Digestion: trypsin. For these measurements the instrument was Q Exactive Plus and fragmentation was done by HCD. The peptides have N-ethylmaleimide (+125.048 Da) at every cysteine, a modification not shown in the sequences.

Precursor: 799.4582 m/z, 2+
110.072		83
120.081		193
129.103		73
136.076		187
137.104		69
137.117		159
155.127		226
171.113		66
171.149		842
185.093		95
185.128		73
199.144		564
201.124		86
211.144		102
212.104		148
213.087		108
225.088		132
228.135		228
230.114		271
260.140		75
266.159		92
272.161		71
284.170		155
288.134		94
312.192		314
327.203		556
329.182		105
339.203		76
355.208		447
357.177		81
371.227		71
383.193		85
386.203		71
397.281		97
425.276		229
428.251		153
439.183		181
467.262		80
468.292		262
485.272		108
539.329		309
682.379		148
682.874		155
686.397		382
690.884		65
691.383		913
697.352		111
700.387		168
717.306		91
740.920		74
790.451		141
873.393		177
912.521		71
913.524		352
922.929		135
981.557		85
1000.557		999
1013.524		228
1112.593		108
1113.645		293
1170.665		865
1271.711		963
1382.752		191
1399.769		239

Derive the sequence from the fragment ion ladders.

The precursor at m/z 799.4582 with charge 2+ has a neutral mass of 1596.902 Da.

For the y series, read from the C-terminus and start from water plus a proton (19.018):
y1 155.127: +136.109 = K(+8.01)
y2 284.170: +129.043 = E
y3 355.208: +71.038 = A
y4 468.292: +113.084 = L/I
y5 539.329: +71.037 = A
y6 686.397: +147.068 = F
y8 913.524: +227.127 = a gap (could be A + R, or L/I + N, or Q + V, in either order)
y9 1000.557: +87.033 = S
y10 1113.645: +113.088 = L/I
y11 1170.665: +57.020 = G
y12 1271.711: +101.046 = T
y13 1399.769: +128.058 = Q
Last y -> MH+ (whole peptide): 198.14 = a gap consistent with V + V

With a proton (1.007) as the starting point, the b ladder from the N-terminus reads:
b2 199.144: +198.137 = a gap consistent with V + V
b3 327.203: +128.059 = Q
b4 428.251: +101.048 = T
b5 485.272: +57.021 = G
b(n) 912.521: +427.249 = a gap, left open

Combined: (198.137 Da)QTGLS(227.127 Da)FALAEK(+8). These steps give only the mass of each gap. I and L are not distinguished.

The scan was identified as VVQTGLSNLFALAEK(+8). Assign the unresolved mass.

198.137 = VV (calculated 198.137)
227.127 = NL (calculated 227.127)
Whole peptide: calculated 1596.897 Da, measured 1596.902.

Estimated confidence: almost certain, 99%
Fragment matches: imm(F) at 120.081, y1-18 at 137.117, y1 at 155.127, int GL at 171.113, a2 at 171.149, int AL at 185.128, b2 at 199.144, int LS at 201.124, int QT-18 at 212.104, int VQ at 228.135, int QT at 230.114, y2-18 at 266.159, int TGL at 272.161, y2 at 284.170, b3 at 327.203, int VQT at 329.182, y3 at 355.208, int VQTG at 386.203, b4 at 428.251, b5-18 at 467.262, y4 at 468.292, b5 at 485.272, y5 at 539.329, y6 at 686.397, y13-18^2 at 691.383, y13^2 at 700.387, y14-18^2 at 740.920, p-18^2 at 790.451, b9 at 912.521, y8 at 913.524, y9 at 1000.557, y10 at 1113.645, y11 at 1170.665, y12 at 1271.711, y13-17 at 1382.752, y13 at 1399.769